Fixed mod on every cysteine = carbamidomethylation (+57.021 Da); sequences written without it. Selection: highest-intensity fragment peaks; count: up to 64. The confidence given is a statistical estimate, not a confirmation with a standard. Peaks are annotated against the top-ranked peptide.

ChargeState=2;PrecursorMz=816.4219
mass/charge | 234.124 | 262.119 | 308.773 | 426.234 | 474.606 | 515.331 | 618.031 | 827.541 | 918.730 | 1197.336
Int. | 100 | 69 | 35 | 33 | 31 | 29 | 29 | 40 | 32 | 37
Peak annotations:
234.124,a2
262.119,b2
827.541,y7
Peptide: NFGGADNEIVQNILK [uncertain]
Measured neutral mass: 1630.829 Da

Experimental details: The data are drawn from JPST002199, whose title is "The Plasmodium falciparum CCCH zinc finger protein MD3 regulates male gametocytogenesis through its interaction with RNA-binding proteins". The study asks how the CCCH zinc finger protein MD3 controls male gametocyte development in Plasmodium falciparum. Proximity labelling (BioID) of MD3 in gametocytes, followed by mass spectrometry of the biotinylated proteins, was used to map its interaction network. The sample: organism: Plasmodium falciparum. Digestion was done with trypsin. MS2 fragmentation method: HCD.